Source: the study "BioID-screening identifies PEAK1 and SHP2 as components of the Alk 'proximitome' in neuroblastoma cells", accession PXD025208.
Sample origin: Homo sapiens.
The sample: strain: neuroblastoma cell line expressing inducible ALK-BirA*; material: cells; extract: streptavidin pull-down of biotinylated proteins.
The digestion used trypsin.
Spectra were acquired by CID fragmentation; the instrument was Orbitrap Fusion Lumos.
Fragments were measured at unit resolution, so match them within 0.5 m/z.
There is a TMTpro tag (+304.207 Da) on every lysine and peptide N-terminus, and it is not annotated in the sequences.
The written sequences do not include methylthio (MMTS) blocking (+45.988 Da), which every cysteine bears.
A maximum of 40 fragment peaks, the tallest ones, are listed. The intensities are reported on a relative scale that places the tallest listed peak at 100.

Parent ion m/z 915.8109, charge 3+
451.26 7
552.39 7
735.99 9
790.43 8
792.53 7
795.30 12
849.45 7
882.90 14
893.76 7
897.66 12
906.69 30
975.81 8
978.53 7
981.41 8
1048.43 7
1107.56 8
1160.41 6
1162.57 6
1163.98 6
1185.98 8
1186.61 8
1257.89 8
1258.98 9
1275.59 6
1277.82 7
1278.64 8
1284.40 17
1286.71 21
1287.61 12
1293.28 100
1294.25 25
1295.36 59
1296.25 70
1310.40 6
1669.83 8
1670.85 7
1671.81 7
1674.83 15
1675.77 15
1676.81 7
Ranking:
1. NLEEEENLGKGEYQESLR	firm
Modifications: only the fixed ones
Molecular formula: C105[13C]14H191N27[15N]4O42
Calculated mass: 2744.4114 Da
Precursor error: -0.2 ppm
Bond coverage: 9 of 17
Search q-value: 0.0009
From protein: Nestin (NES, P48681)
Location: 916-933
Taxon: Homo sapiens
Precursor neutral mass: 2744.411 Da
Order not shown by the fragments: G9-K10, G11-E12, Y13-E15, S16-R18
Marked peaks:
882.90 b10(2+)
795.30 y6
735.99 y10(2+)
981.41 y8
1107.56 y16(2+)
1185.98 b15(2+)
975.81 b12(2+)
790.43 b4
1048.43 b6
849.45 y12(2+)
978.53 y14(2+)
792.53 y11(2+)
1275.59 b8
1163.98 y17(2+)
1162.57 b7